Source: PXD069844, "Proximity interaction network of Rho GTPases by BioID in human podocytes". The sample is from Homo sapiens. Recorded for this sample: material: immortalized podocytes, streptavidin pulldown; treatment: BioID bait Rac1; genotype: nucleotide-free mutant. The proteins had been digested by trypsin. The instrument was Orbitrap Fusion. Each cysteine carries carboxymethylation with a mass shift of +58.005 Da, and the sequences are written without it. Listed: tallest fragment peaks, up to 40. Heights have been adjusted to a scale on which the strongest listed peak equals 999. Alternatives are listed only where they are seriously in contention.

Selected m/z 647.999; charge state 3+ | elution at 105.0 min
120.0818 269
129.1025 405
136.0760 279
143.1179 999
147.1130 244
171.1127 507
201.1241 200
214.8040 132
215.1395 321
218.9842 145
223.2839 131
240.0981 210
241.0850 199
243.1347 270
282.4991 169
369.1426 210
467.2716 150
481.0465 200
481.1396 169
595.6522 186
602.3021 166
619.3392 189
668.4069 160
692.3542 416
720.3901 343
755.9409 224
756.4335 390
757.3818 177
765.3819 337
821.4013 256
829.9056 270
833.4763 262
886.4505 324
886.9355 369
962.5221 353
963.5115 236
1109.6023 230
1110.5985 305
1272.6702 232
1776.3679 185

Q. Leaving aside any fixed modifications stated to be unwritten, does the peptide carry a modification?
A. Modifications to report: none.

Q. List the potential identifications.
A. GLLEEQYFELTQESKK
Certainty: 0.99

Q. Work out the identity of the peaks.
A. 120.0818 imm(F), 129.1025 y1-H2O, 136.0760 imm(Y), 143.1179 a2, 147.1130 y1, 171.1127 b2, 215.1395 LT internal, 243.1347 LE internal, 619.3392 y5, 692.3542 y11-NH3(2+), 720.3901 y6, 765.3819 y12(2+), 821.4013 y13-NH3(2+), 829.9056 y13(2+), 833.4763 y7, 886.4505 y14(2+), 962.5221 y8, 1109.6023 y9, 1110.5985 y9+i, 1272.6702 y10

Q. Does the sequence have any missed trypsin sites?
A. 1 skipped, after K15.

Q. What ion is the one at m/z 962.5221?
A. The peak at m/z 962.5221 comes from y8, that is, the last 8 residues (ELTQESKK), charge 1+.

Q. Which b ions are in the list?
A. b2.

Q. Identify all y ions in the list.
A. y1, y5, y6, y7, y8, y9, y10, y12, y13 and y14.